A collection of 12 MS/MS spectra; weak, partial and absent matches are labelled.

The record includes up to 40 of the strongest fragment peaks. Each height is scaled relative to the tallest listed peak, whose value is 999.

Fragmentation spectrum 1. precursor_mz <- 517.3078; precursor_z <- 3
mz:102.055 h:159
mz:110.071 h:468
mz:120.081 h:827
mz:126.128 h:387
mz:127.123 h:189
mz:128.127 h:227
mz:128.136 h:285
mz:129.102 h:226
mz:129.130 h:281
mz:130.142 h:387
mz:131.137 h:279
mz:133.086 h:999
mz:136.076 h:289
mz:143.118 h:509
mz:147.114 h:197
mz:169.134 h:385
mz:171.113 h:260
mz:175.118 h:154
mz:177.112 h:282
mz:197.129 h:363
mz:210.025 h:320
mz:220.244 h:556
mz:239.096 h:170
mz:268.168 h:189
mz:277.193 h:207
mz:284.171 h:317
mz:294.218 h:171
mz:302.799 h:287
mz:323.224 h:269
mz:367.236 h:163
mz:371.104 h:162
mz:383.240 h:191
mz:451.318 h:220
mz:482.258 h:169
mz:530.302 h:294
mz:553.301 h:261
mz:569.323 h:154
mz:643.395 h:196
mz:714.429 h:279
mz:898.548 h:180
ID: AVPVAVDALAIFVHK
Posterior probability: 99%
Backbone bonds with an ion: 10 of 14
Marked peaks:
mz:102.055 h:159 annotation:unknown
mz:110.071 h:468 annotation:immonium H
mz:120.081 h:827 annotation:immonium F
mz:126.128 h:387 annotation:unknown
mz:127.123 h:189 annotation:unknown
mz:128.127 h:227 annotation:unknown
mz:128.136 h:285 annotation:unknown
mz:129.102 h:226 annotation:y1-H2O
mz:129.130 h:281 annotation:unknown
mz:130.142 h:387 annotation:unknown
mz:131.137 h:279 annotation:unknown
mz:133.086 h:999 annotation:unknown
mz:136.076 h:289 annotation:unknown
mz:143.118 h:509 annotation:a2
mz:147.114 h:197 annotation:y1
mz:169.134 h:385 annotation:unknown
mz:171.113 h:260 annotation:b2
mz:175.118 h:154 annotation:unknown
mz:177.112 h:282 annotation:unknown
mz:197.129 h:363 annotation:unknown
mz:210.025 h:320 annotation:unknown
mz:220.244 h:556 annotation:unknown
mz:239.096 h:170 annotation:unknown
mz:268.168 h:189 annotation:b3
mz:277.193 h:207 annotation:unknown
mz:284.171 h:317 annotation:y2
mz:294.218 h:171 annotation:unknown
mz:302.799 h:287 annotation:unknown
mz:323.224 h:269 annotation:unknown
mz:367.236 h:163 annotation:b4
mz:371.104 h:162 annotation:unknown
mz:383.240 h:191 annotation:y3
mz:451.318 h:220 annotation:unknown
mz:482.258 h:169 annotation:int(PVAVD)
mz:530.302 h:294 annotation:y4
mz:553.301 h:261 annotation:int(PVAVDA)
mz:569.323 h:154 annotation:unknown
mz:643.395 h:196 annotation:y5
mz:714.429 h:279 annotation:y6
mz:898.548 h:180 annotation:y8

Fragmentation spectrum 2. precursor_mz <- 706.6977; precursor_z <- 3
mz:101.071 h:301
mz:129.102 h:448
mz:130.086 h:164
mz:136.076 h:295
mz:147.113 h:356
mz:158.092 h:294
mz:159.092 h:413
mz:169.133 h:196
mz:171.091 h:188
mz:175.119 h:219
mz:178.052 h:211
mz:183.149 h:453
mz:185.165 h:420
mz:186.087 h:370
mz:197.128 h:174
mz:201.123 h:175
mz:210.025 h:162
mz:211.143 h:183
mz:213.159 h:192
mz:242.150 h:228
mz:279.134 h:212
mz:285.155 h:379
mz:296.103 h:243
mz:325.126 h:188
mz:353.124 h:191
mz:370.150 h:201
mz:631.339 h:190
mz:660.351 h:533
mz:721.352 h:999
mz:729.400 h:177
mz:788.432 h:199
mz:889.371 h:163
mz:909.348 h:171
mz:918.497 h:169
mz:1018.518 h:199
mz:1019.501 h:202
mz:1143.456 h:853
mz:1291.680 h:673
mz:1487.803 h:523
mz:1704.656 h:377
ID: STTQQLQALQTEQAQATAAK picked at isotope +1
Posterior probability: 50%
Other candidates: YVAIC(+57.02)YPLRYPILM(+15.99)SDK (confidence 5%)
More than one peptide fits the precursor and some of the fragments.
Marked peaks under the best match:
mz:101.071 h:301 annotation:immonium Q
mz:129.102 h:448 annotation:y1-H2O
mz:130.086 h:164 annotation:y1-NH3
mz:136.076 h:295 annotation:unknown
mz:147.113 h:356 annotation:y1
mz:158.092 h:294 annotation:unknown
mz:159.092 h:413 annotation:unknown
mz:169.133 h:196 annotation:unknown
mz:171.091 h:188 annotation:unknown
mz:175.119 h:219 annotation:unknown
mz:178.052 h:211 annotation:unknown
mz:183.149 h:453 annotation:unknown
mz:185.165 h:420 annotation:unknown
mz:186.087 h:370 annotation:unknown
mz:197.128 h:174 annotation:unknown
mz:201.123 h:175 annotation:y2-NH3
mz:210.025 h:162 annotation:unknown
mz:211.143 h:183 annotation:unknown
mz:213.159 h:192 annotation:unknown
mz:242.150 h:228 annotation:unknown
mz:279.134 h:212 annotation:unknown
mz:285.155 h:379 annotation:unknown
mz:296.103 h:243 annotation:unknown
mz:325.126 h:188 annotation:unknown
mz:353.124 h:191 annotation:unknown
mz:370.150 h:201 annotation:unknown
mz:631.339 h:190 annotation:unknown
mz:660.351 h:533 annotation:unknown
mz:721.352 h:999 annotation:unknown
mz:729.400 h:177 annotation:unknown
mz:788.432 h:199 annotation:y8
mz:889.371 h:163 annotation:unknown
mz:909.348 h:171 annotation:unknown
mz:918.497 h:169 annotation:unknown
mz:1018.518 h:199 annotation:y10
mz:1019.501 h:202 annotation:unknown
mz:1143.456 h:853 annotation:unknown
mz:1291.680 h:673 annotation:unknown
mz:1487.803 h:523 annotation:unknown
mz:1704.656 h:377 annotation:unknown

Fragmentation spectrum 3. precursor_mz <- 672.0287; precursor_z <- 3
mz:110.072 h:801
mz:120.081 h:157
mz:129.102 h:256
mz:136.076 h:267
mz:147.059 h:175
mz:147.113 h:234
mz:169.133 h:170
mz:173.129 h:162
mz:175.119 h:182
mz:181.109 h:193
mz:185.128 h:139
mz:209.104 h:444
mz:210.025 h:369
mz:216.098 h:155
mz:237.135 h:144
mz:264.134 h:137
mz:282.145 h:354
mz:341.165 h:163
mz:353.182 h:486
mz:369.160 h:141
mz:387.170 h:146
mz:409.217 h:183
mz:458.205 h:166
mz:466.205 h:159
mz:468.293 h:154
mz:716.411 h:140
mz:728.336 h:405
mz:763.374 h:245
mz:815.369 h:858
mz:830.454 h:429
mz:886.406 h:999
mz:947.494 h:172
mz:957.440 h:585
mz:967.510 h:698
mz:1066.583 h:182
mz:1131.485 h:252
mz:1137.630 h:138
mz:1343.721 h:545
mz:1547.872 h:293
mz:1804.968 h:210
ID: HAAGEPSLLAVHNFTPVPR picked at isotope +1
Posterior probability: 99%
Backbone bonds with an ion: 9 of 18
Marked peaks:
mz:110.072 h:801 annotation:immonium H
mz:120.081 h:157 annotation:immonium F
mz:129.102 h:256 annotation:unknown
mz:136.076 h:267 annotation:unknown
mz:147.059 h:175 annotation:unknown
mz:147.113 h:234 annotation:unknown
mz:169.133 h:170 annotation:unknown
mz:173.129 h:162 annotation:unknown
mz:175.119 h:182 annotation:y1
mz:181.109 h:193 annotation:a2
mz:185.128 h:139 annotation:unknown
mz:209.104 h:444 annotation:b2
mz:210.025 h:369 annotation:unknown
mz:216.098 h:155 annotation:unknown
mz:237.135 h:144 annotation:unknown
mz:264.134 h:137 annotation:unknown
mz:282.145 h:354 annotation:unknown
mz:341.165 h:163 annotation:unknown
mz:353.182 h:486 annotation:unknown
mz:369.160 h:141 annotation:unknown
mz:387.170 h:146 annotation:unknown
mz:409.217 h:183 annotation:unknown
mz:458.205 h:166 annotation:unknown
mz:466.205 h:159 annotation:b5
mz:468.293 h:154 annotation:y4
mz:716.411 h:140 annotation:y6
mz:728.336 h:405 annotation:unknown
mz:763.374 h:245 annotation:b8
mz:815.369 h:858 annotation:unknown
mz:830.454 h:429 annotation:y7
mz:886.406 h:999 annotation:unknown
mz:947.494 h:172 annotation:b10
mz:957.440 h:585 annotation:unknown
mz:967.510 h:698 annotation:y8
mz:1066.583 h:182 annotation:y9
mz:1131.485 h:252 annotation:unknown
mz:1137.630 h:138 annotation:unknown
mz:1343.721 h:545 annotation:unknown
mz:1547.872 h:293 annotation:y14
mz:1804.968 h:210 annotation:y17

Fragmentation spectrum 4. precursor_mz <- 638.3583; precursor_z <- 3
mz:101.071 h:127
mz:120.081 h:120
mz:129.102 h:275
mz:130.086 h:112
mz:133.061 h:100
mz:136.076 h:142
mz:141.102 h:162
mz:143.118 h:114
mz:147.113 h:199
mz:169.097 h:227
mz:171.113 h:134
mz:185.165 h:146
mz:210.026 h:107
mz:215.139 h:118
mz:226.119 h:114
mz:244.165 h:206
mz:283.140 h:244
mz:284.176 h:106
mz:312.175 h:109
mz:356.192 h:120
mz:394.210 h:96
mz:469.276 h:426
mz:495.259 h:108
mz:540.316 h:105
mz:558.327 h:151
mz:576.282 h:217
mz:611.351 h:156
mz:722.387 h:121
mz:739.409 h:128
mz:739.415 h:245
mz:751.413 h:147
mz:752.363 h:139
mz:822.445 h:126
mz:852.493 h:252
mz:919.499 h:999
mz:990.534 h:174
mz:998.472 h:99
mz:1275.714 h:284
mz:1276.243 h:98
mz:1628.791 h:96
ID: VAANVGVQLAAPANPAPQPK
Posterior probability: 99%
Backbone bonds with an ion: 13 of 19
Marked peaks:
mz:101.071 h:127 annotation:immonium Q
mz:120.081 h:120 annotation:unknown
mz:129.102 h:275 annotation:y1-H2O
mz:130.086 h:112 annotation:y1-NH3
mz:133.061 h:100 annotation:unknown
mz:136.076 h:142 annotation:unknown
mz:141.102 h:162 annotation:int(AP-CO)
mz:143.118 h:114 annotation:a2
mz:147.113 h:199 annotation:y1
mz:169.097 h:227 annotation:int(AP)
mz:171.113 h:134 annotation:b2
mz:185.165 h:146 annotation:unknown
mz:210.026 h:107 annotation:unknown
mz:215.139 h:118 annotation:unknown
mz:226.119 h:114 annotation:int(PQ)
mz:244.165 h:206 annotation:y2
mz:283.140 h:244 annotation:int(PAN)
mz:284.176 h:106 annotation:unknown
mz:312.175 h:109 annotation:unknown
mz:356.192 h:120 annotation:b4
mz:394.210 h:96 annotation:int(PAPQ)
mz:469.276 h:426 annotation:y4
mz:495.259 h:108 annotation:b6-NH3
mz:540.316 h:105 annotation:y5
mz:558.327 h:151 annotation:unknown
mz:576.282 h:217 annotation:unknown
mz:611.351 h:156 annotation:b7
mz:722.387 h:121 annotation:b8-NH3
mz:739.409 h:128 annotation:b8
mz:739.415 h:245 annotation:unknown
mz:751.413 h:147 annotation:y7
mz:752.363 h:139 annotation:unknown
mz:822.445 h:126 annotation:y8
mz:852.493 h:252 annotation:b9
mz:919.499 h:999 annotation:y9
mz:990.534 h:174 annotation:y10
mz:998.472 h:99 annotation:unknown
mz:1275.714 h:284 annotation:unknown
mz:1276.243 h:98 annotation:unknown
mz:1628.791 h:96 annotation:unknown

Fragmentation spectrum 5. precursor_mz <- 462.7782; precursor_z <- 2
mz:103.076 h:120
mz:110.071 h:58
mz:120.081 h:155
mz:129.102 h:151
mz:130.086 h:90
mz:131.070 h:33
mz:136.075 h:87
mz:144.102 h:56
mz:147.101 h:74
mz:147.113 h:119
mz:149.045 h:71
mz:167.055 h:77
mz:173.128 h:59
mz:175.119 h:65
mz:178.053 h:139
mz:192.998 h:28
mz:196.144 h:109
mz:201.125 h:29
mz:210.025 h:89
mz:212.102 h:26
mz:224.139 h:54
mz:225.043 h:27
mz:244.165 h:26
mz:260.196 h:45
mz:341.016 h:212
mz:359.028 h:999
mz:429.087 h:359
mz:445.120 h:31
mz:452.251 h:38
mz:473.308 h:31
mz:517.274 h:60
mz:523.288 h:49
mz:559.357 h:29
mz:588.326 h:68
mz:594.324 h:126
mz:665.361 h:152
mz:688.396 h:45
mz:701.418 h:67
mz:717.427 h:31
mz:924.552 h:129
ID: no confident match

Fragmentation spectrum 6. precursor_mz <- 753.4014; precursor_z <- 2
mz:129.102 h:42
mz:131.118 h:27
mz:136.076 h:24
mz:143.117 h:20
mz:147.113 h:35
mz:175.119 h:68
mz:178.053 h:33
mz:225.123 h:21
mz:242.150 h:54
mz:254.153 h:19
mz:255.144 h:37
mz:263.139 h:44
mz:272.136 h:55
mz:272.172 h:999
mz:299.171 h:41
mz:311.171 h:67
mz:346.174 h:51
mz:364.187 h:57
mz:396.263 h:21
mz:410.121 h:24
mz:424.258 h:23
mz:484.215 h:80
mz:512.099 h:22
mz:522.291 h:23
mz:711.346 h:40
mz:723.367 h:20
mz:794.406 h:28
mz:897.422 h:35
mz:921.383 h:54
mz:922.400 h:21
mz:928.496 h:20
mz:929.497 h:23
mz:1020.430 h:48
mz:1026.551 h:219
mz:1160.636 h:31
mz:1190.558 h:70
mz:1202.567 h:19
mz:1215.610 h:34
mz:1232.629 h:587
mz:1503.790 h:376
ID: RDPDVQPPVLDPR picked at isotope +2
Posterior probability: 60%
Marked peaks:
mz:129.102 h:42 annotation:unknown
mz:131.118 h:27 annotation:unknown
mz:136.076 h:24 annotation:unknown
mz:143.117 h:20 annotation:unknown
mz:147.113 h:35 annotation:unknown
mz:175.119 h:68 annotation:y1
mz:178.053 h:33 annotation:unknown
mz:225.123 h:21 annotation:unknown
mz:242.150 h:54 annotation:unknown
mz:254.153 h:19 annotation:unknown
mz:255.144 h:37 annotation:y2-NH3
mz:263.139 h:44 annotation:unknown
mz:272.136 h:55 annotation:b2
mz:272.172 h:999 annotation:y2
mz:299.171 h:41 annotation:unknown
mz:311.171 h:67 annotation:unknown
mz:346.174 h:51 annotation:unknown
mz:364.187 h:57 annotation:unknown
mz:396.263 h:21 annotation:unknown
mz:410.121 h:24 annotation:unknown
mz:424.258 h:23 annotation:unknown
mz:484.215 h:80 annotation:b4
mz:512.099 h:22 annotation:unknown
mz:522.291 h:23 annotation:int(PPVLD)
mz:711.346 h:40 annotation:b6
mz:723.367 h:20 annotation:unknown
mz:794.406 h:28 annotation:unknown
mz:897.422 h:35 annotation:unknown
mz:921.383 h:54 annotation:unknown
mz:922.400 h:21 annotation:unknown
mz:928.496 h:20 annotation:unknown
mz:929.497 h:23 annotation:unknown
mz:1020.430 h:48 annotation:unknown
mz:1026.551 h:219 annotation:unknown
mz:1160.636 h:31 annotation:unknown
mz:1190.558 h:70 annotation:unknown
mz:1202.567 h:19 annotation:unknown
mz:1215.610 h:34 annotation:b11-NH3
mz:1232.629 h:587 annotation:b11
mz:1503.790 h:376 annotation:parent

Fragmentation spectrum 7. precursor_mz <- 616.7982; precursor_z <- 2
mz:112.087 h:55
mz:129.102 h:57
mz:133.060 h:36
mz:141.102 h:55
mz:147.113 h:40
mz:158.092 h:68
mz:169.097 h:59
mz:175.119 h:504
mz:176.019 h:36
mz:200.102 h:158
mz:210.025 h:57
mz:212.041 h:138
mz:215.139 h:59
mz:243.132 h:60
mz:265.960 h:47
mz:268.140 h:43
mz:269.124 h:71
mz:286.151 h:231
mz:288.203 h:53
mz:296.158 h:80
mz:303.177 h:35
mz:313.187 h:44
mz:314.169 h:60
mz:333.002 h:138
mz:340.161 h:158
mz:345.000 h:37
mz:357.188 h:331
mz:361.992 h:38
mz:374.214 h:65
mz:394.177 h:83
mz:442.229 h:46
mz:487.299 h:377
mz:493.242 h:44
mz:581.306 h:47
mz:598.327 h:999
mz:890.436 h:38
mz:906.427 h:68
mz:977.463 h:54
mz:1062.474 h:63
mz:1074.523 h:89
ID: SAPANFN(+0.98)GQTPK
Posterior probability: 45%
Other candidates: SAPAN(+0.98)FNGQTPK (confidence 15%)
The doubt is over which residue is modified.
Marked peaks under the best match:
mz:112.087 h:55 annotation:unknown
mz:129.102 h:57 annotation:y1-H2O
mz:133.060 h:36 annotation:unknown
mz:141.102 h:55 annotation:unknown
mz:147.113 h:40 annotation:y1
mz:158.092 h:68 annotation:unknown
mz:169.097 h:59 annotation:unknown
mz:175.119 h:504 annotation:unknown
mz:176.019 h:36 annotation:unknown
mz:200.102 h:158 annotation:unknown
mz:210.025 h:57 annotation:unknown
mz:212.041 h:138 annotation:unknown
mz:215.139 h:59 annotation:unknown
mz:243.132 h:60 annotation:unknown
mz:265.960 h:47 annotation:unknown
mz:268.140 h:43 annotation:unknown
mz:269.124 h:71 annotation:unknown
mz:286.151 h:231 annotation:unknown
mz:288.203 h:53 annotation:unknown
mz:296.158 h:80 annotation:unknown
mz:303.177 h:35 annotation:unknown
mz:313.187 h:44 annotation:unknown
mz:314.169 h:60 annotation:unknown
mz:333.002 h:138 annotation:unknown
mz:340.161 h:158 annotation:unknown
mz:345.000 h:37 annotation:unknown
mz:357.188 h:331 annotation:unknown
mz:361.992 h:38 annotation:unknown
mz:374.214 h:65 annotation:unknown
mz:394.177 h:83 annotation:unknown
mz:442.229 h:46 annotation:unknown
mz:487.299 h:377 annotation:unknown
mz:493.242 h:44 annotation:unknown
mz:581.306 h:47 annotation:unknown
mz:598.327 h:999 annotation:unknown
mz:890.436 h:38 annotation:unknown
mz:906.427 h:68 annotation:y8
mz:977.463 h:54 annotation:y9
mz:1062.474 h:63 annotation:unknown
mz:1074.523 h:89 annotation:y10

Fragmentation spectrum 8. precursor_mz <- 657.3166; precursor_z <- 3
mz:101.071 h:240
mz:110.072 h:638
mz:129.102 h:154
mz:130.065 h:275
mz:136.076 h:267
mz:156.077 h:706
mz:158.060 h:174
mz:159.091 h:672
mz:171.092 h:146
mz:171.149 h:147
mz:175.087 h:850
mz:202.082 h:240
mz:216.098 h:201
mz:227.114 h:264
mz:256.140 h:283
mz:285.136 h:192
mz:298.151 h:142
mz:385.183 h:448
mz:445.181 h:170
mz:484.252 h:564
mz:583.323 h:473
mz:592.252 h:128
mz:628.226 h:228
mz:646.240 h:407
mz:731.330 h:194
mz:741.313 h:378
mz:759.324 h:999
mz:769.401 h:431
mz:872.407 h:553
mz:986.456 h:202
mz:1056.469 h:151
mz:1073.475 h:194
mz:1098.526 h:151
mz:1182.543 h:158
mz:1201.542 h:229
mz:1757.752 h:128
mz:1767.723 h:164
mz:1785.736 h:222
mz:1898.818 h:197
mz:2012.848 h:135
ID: unidentified

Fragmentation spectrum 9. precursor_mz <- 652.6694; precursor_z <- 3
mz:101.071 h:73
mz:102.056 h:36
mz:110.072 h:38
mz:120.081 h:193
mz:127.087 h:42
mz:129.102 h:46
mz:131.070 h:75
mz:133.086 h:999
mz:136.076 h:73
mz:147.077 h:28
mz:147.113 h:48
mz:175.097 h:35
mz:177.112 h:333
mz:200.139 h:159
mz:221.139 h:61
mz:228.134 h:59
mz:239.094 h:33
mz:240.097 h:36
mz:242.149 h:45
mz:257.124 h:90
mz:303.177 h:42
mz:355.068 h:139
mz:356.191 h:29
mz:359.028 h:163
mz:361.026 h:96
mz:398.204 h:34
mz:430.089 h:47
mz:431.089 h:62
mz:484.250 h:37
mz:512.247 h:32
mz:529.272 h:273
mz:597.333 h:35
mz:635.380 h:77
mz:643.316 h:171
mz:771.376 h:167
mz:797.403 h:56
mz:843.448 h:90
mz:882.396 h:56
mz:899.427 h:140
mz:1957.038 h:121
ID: NIQQLAEFLQQNPERQ
Posterior probability: 99%
Backbone bonds with an ion: 11 of 15
Marked peaks:
mz:101.071 h:73 annotation:immonium Q
mz:102.056 h:36 annotation:immonium E
mz:110.072 h:38 annotation:unknown
mz:120.081 h:193 annotation:immonium F
mz:127.087 h:42 annotation:unknown
mz:129.102 h:46 annotation:unknown
mz:131.070 h:75 annotation:unknown
mz:133.086 h:999 annotation:unknown
mz:136.076 h:73 annotation:unknown
mz:147.077 h:28 annotation:y1
mz:147.113 h:48 annotation:unknown
mz:175.097 h:35 annotation:unknown
mz:177.112 h:333 annotation:unknown
mz:200.139 h:159 annotation:a2
mz:221.139 h:61 annotation:unknown
mz:228.134 h:59 annotation:b2
mz:239.094 h:33 annotation:unknown
mz:240.097 h:36 annotation:unknown
mz:242.149 h:45 annotation:unknown
mz:257.124 h:90 annotation:unknown
mz:303.177 h:42 annotation:y2
mz:355.068 h:139 annotation:unknown
mz:356.191 h:29 annotation:b3
mz:359.028 h:163 annotation:unknown
mz:361.026 h:96 annotation:unknown
mz:398.204 h:34 annotation:unknown
mz:430.089 h:47 annotation:unknown
mz:431.089 h:62 annotation:unknown
mz:484.250 h:37 annotation:b4
mz:512.247 h:32 annotation:y4-NH3
mz:529.272 h:273 annotation:y4
mz:597.333 h:35 annotation:b5
mz:635.380 h:77 annotation:unknown
mz:643.316 h:171 annotation:y5
mz:771.376 h:167 annotation:y6
mz:797.403 h:56 annotation:b7
mz:843.448 h:90 annotation:unknown
mz:882.396 h:56 annotation:y7-NH3
mz:899.427 h:140 annotation:y7
mz:1957.038 h:121 annotation:unknown

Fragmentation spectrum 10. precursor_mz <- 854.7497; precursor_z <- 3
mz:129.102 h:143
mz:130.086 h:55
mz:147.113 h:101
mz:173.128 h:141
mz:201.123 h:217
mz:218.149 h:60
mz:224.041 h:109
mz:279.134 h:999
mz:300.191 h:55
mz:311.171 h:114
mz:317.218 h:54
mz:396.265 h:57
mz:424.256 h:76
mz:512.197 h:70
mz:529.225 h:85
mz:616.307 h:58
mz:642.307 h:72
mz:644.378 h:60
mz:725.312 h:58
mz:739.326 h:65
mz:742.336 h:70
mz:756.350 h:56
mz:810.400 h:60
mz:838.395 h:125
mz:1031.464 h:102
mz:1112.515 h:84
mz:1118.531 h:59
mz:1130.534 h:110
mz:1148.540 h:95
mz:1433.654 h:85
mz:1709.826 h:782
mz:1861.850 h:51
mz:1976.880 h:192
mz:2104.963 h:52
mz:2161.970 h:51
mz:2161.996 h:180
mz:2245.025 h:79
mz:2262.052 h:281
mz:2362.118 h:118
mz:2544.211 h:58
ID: SLVTGKDEEAVLNEC(+71.04)ERGEDVAK
Posterior probability: 35%
Marked peaks:
mz:129.102 h:143 annotation:y1-H2O
mz:130.086 h:55 annotation:y1-NH3
mz:147.113 h:101 annotation:y1
mz:173.128 h:141 annotation:a2
mz:201.123 h:217 annotation:b2
mz:218.149 h:60 annotation:y2
mz:224.041 h:109 annotation:unknown
mz:279.134 h:999 annotation:unknown
mz:300.191 h:55 annotation:b3
mz:311.171 h:114 annotation:unknown
mz:317.218 h:54 annotation:y3
mz:396.265 h:57 annotation:unknown
mz:424.256 h:76 annotation:unknown
mz:512.197 h:70 annotation:unknown
mz:529.225 h:85 annotation:unknown
mz:616.307 h:58 annotation:unknown
mz:642.307 h:72 annotation:unknown
mz:644.378 h:60 annotation:unknown
mz:725.312 h:58 annotation:unknown
mz:739.326 h:65 annotation:unknown
mz:742.336 h:70 annotation:unknown
mz:756.350 h:56 annotation:unknown
mz:810.400 h:60 annotation:unknown
mz:838.395 h:125 annotation:unknown
mz:1031.464 h:102 annotation:unknown
mz:1112.515 h:84 annotation:unknown
mz:1118.531 h:59 annotation:unknown
mz:1130.534 h:110 annotation:unknown
mz:1148.540 h:95 annotation:unknown
mz:1433.654 h:85 annotation:y12
mz:1709.826 h:782 annotation:unknown
mz:1861.850 h:51 annotation:y16
mz:1976.880 h:192 annotation:y17
mz:2104.963 h:52 annotation:y18
mz:2161.970 h:51 annotation:unknown
mz:2161.996 h:180 annotation:y19
mz:2245.025 h:79 annotation:y20-H2O
mz:2262.052 h:281 annotation:unknown
mz:2362.118 h:118 annotation:y21
mz:2544.211 h:58 annotation:unknown

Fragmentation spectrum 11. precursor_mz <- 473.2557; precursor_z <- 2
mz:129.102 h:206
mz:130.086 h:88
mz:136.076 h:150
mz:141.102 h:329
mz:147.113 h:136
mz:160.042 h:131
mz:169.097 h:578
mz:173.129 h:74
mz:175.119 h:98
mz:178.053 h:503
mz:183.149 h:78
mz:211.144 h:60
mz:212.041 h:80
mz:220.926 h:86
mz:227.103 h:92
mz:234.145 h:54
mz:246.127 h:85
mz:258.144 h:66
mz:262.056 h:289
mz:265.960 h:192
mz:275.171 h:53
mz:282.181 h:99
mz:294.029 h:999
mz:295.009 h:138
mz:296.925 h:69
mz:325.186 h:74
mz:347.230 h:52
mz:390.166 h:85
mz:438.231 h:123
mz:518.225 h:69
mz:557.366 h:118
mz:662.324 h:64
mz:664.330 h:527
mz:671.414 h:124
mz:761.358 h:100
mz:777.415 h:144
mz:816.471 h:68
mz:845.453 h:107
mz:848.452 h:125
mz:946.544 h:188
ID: PALPEYQK
Posterior probability: 99%
Backbone bonds with an ion: 6 of 7
Marked peaks:
mz:129.102 h:206 annotation:y1-H2O
mz:130.086 h:88 annotation:y1-NH3
mz:136.076 h:150 annotation:immonium Y
mz:141.102 h:329 annotation:a2
mz:147.113 h:136 annotation:y1
mz:160.042 h:131 annotation:unknown
mz:169.097 h:578 annotation:b2
mz:173.129 h:74 annotation:unknown
mz:175.119 h:98 annotation:unknown
mz:178.053 h:503 annotation:unknown
mz:183.149 h:78 annotation:unknown
mz:211.144 h:60 annotation:unknown
mz:212.041 h:80 annotation:unknown
mz:220.926 h:86 annotation:unknown
mz:227.103 h:92 annotation:unknown
mz:234.145 h:54 annotation:unknown
mz:246.127 h:85 annotation:unknown
mz:258.144 h:66 annotation:y2-NH3
mz:262.056 h:289 annotation:unknown
mz:265.960 h:192 annotation:unknown
mz:275.171 h:53 annotation:y2
mz:282.181 h:99 annotation:b3
mz:294.029 h:999 annotation:unknown
mz:295.009 h:138 annotation:unknown
mz:296.925 h:69 annotation:unknown
mz:325.186 h:74 annotation:unknown
mz:347.230 h:52 annotation:unknown
mz:390.166 h:85 annotation:int(PEY)
mz:438.231 h:123 annotation:y3
mz:518.225 h:69 annotation:int(PEYQ)
mz:557.366 h:118 annotation:unknown
mz:662.324 h:64 annotation:unknown
mz:664.330 h:527 annotation:y5
mz:671.414 h:124 annotation:unknown
mz:761.358 h:100 annotation:unknown
mz:777.415 h:144 annotation:y6
mz:816.471 h:68 annotation:unknown
mz:845.453 h:107 annotation:unknown
mz:848.452 h:125 annotation:y7
mz:946.544 h:188 annotation:unknown

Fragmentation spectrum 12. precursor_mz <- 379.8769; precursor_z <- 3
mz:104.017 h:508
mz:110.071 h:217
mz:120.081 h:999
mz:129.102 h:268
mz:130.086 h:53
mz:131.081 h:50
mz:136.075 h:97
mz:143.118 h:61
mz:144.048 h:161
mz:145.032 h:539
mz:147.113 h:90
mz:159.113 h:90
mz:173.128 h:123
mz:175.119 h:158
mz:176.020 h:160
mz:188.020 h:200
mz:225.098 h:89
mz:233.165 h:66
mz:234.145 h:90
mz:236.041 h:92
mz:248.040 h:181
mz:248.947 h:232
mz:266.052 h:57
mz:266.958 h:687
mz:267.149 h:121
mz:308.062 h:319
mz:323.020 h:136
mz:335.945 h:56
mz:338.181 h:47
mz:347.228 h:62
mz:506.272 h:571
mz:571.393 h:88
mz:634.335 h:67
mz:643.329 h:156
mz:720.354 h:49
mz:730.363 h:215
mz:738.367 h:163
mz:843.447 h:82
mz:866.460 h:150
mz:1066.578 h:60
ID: ASLKDFELSK
Posterior probability: 95%
Backbone bonds with an ion: 6 of 9
Marked peaks:
mz:104.017 h:508 annotation:unknown
mz:110.071 h:217 annotation:unknown
mz:120.081 h:999 annotation:immonium F
mz:129.102 h:268 annotation:y1-H2O
mz:130.086 h:53 annotation:y1-NH3
mz:131.081 h:50 annotation:a2
mz:136.075 h:97 annotation:unknown
mz:143.118 h:61 annotation:unknown
mz:144.048 h:161 annotation:unknown
mz:145.032 h:539 annotation:unknown
mz:147.113 h:90 annotation:y1
mz:159.113 h:90 annotation:unknown
mz:173.128 h:123 annotation:unknown
mz:175.119 h:158 annotation:unknown
mz:176.020 h:160 annotation:unknown
mz:188.020 h:200 annotation:unknown
mz:225.098 h:89 annotation:unknown
mz:233.165 h:66 annotation:unknown
mz:234.145 h:90 annotation:y2
mz:236.041 h:92 annotation:unknown
mz:248.040 h:181 annotation:unknown
mz:248.947 h:232 annotation:unknown
mz:266.052 h:57 annotation:unknown
mz:266.958 h:687 annotation:unknown
mz:267.149 h:121 annotation:unknown
mz:308.062 h:319 annotation:unknown
mz:323.020 h:136 annotation:unknown
mz:335.945 h:56 annotation:unknown
mz:338.181 h:47 annotation:unknown
mz:347.228 h:62 annotation:y3
mz:506.272 h:571 annotation:unknown
mz:571.393 h:88 annotation:unknown
mz:634.335 h:67 annotation:unknown
mz:643.329 h:156 annotation:unknown
mz:720.354 h:49 annotation:y6-H2O
mz:730.363 h:215 annotation:unknown
mz:738.367 h:163 annotation:y6
mz:843.447 h:82 annotation:unknown
mz:866.460 h:150 annotation:y7
mz:1066.578 h:60 annotation:y9

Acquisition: The sample was digested using trypsin. Multiply charged fragments may be listed at their singly charged m/z, since the data were charge-deconvoluted.